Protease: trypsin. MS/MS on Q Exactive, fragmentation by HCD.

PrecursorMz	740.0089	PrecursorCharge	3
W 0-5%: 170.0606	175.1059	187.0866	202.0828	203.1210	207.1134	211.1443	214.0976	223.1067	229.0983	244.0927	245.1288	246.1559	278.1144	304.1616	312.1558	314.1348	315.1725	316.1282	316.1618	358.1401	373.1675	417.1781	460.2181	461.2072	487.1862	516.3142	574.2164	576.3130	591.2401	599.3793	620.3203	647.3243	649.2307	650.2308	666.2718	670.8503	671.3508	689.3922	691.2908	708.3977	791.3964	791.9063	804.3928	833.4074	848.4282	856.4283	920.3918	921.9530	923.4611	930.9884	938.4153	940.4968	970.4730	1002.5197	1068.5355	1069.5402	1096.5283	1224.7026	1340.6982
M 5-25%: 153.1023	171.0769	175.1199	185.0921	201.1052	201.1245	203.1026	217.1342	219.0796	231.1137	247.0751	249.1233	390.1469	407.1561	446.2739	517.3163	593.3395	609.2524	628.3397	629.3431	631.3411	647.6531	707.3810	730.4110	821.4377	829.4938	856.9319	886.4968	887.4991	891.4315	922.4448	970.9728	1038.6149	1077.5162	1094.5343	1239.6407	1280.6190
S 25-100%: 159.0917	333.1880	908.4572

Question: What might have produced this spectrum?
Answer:
1. TTENYVTEWWSNNFLSAR, probability 0.99

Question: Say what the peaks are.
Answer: 159.09 is immonium W; 175.11 is a2+; 175.12 is y1+; 185.09 is b2-H2O+; 201.12 is internal VT; 202.08 is internal SN; 203.10 is b2+; 244.09 is internal EN; 246.16 is y2+; 278.11 is internal NY; 314.13 is b3-H2O+; 316.13 is internal EW; 316.16 is y3-NH3+; 333.19 is y3+; 373.17 is internal WW; 407.16 is internal ENY; 417.18 is internal TEW; 446.27 is y4+; 576.31 is y5-NH3+; 591.24 is b5-H2O+; 593.34 is y5+; 609.25 is b5+; 691.29 is b6-NH3+; 707.38 is y6+; 804.39 is y7-NH3+; 891.43 is y8-NH3+; 908.46 is y8+; 920.39 is b8-H2O+; 938.42 is b8+; 1077.52 is y9-NH3+; 1094.53 is y9+; 1280.62 is y10+

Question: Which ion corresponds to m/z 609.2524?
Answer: The peak at m/z 609.2524 is b5+: the first 5 residues (TTENY), charge 1+.

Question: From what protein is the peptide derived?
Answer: Choline/carnitine acyltransferase domain-containing protein (NEMVEDRAFT_v1g163430, A7RW66), residues 65 to 82.

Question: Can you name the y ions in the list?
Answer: y1, y2, y3, y4, y5, y6, y8, y9 and y10.